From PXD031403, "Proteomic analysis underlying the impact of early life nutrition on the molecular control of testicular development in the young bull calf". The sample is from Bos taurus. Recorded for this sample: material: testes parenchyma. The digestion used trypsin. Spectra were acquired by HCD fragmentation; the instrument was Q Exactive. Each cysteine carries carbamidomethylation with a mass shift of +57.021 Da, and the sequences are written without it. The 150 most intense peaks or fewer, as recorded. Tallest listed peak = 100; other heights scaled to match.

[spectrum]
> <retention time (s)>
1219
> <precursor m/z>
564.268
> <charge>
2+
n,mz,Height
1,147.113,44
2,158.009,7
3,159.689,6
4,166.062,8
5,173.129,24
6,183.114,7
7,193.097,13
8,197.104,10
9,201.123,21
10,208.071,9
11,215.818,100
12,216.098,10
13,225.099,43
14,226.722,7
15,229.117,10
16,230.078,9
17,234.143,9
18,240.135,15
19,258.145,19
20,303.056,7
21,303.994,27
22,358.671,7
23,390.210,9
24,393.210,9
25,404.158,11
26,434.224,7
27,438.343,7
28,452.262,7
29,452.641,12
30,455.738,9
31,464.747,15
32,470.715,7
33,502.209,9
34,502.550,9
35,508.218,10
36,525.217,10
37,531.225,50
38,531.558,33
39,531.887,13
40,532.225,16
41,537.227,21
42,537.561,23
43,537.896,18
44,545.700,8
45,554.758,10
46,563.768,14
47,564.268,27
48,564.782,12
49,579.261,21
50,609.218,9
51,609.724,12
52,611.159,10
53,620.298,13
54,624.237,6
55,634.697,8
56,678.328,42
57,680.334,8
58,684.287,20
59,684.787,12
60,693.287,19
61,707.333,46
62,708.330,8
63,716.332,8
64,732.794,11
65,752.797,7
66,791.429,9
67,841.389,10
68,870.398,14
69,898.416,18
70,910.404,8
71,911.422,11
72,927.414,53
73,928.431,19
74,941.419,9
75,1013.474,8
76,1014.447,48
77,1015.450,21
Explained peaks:
- y8, 927.41
- y9, 1014.45
- y6, 707.33
- precursor++, 564.27
- a2, 173.13
- b2, 201.12
- y9 isotope, 1015.45
- b3, 258.15
- b3-H2O, 240.14
- y7, 870.40
- y5, 620.30
- y3, 390.21
- b2-H2O, 183.11
Candidates, best first: {"ISGYSTEQSR": 0.99}
Formula: C46H74N14O19 | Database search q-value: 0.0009 | Protein: Early estrogen-induced gene 1 protein (FAM102A, Q1JP87) | Protein positions: 119-128 | Protein's organism: Bos taurus | Residues whose order the peaks leave open: T6-E7, Q8-R10
Apparently also in the isolation window: GGDGYVDTESK (2+, m/z 564.25): y1 147.11, b3 230.08, y2 234.14, y5 579.26, y6 678.33, y7 841.39, y8 898.42